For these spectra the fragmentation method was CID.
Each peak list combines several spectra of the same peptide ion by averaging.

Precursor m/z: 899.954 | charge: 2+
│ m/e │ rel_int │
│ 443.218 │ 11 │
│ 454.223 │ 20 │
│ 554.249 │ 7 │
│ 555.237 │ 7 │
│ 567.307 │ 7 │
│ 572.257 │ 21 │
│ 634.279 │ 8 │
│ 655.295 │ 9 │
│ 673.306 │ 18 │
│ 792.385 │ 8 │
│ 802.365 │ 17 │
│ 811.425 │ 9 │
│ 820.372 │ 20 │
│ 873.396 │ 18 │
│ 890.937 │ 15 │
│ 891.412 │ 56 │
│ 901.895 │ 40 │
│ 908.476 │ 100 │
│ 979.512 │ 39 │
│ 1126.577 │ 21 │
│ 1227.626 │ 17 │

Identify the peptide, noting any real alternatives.
SGLGQETFAPPFIYSGK (99%)

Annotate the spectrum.
908.476 = y8; 891.412 = b9; 979.512 = y9; 1126.577 = y10; 572.257 = b6; 820.372 = b8; 454.223 = y4; 673.306 = b7; 873.396 = b9-H2O; 802.365 = b8-H2O; 1227.626 = y11; 890.937 = parent-H2O^2; 443.218 = b5; 811.425 = y7; 655.295 = b7-H2O; 792.385 = a8; 555.237 = b6-NH3; 567.307 = y5; 554.249 = b6-H2O

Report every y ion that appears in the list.
y4, y5, y7, y8, y9, y10 and y11.

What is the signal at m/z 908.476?
The peak at m/z 908.476 is y8: the last 8 residues (PPFIYSGK), charge 1+.

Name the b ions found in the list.
b5, b6, b7, b8 and b9.